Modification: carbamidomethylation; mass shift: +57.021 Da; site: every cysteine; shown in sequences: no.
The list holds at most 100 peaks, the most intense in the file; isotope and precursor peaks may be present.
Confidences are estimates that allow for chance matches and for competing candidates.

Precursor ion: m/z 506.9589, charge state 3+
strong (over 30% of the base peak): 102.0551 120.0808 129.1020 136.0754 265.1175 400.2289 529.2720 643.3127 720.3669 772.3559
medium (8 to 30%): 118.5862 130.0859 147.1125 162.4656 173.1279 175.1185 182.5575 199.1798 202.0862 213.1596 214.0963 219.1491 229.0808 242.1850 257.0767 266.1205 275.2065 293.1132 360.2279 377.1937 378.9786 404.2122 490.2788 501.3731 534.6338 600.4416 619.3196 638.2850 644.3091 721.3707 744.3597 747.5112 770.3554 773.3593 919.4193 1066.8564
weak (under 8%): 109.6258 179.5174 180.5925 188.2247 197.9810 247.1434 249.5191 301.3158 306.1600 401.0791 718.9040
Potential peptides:
1) RTAAENEFVLLKK, 99%
Elemental formula: C68H115N19O20
Precursor error: -1.1 ppm
Cleavages seen: 8 of 12
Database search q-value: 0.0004
Precursor neutral mass: 1517.855 Da
Labelled peaks:
m/z 102.0551: E immonium
m/z 120.0808: F immonium
m/z 129.1020: y1-H2O
m/z 130.0859: y1-NH3
m/z 147.1125: y1
m/z 275.2065: y2
m/z 360.2279: internal FVL
m/z 400.2289: b4
m/z 501.3731: y4
m/z 529.2720: b5
m/z 600.4416: y5
m/z 643.3127: b6
m/z 744.3597: a7
m/z 747.5112: y6
m/z 772.3559: b7
m/z 773.3593: b7 isotope
m/z 919.4193: b8
Further peaks fit a co-eluting peptide: YETELAMR (2+, m/z 506.74): y1 175.1185, b2 293.1132, y2 306.1600, y3 377.1937, y4 490.2788, y5 619.3196, y6 720.3669

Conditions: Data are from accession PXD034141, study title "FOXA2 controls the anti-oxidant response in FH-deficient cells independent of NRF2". Organism of origin: Mus musculus. The sample: strain: Fh1-/- clone 1 cell line; material: cells; genotype: Fh1 knockout; time: 48 hours culture; extract: RIME immunoprecipitation, on-bead tryptic digest. The sample was digested using trypsin. Mass spectrometer: Q Exactive HF. Fragmentation method: HCD.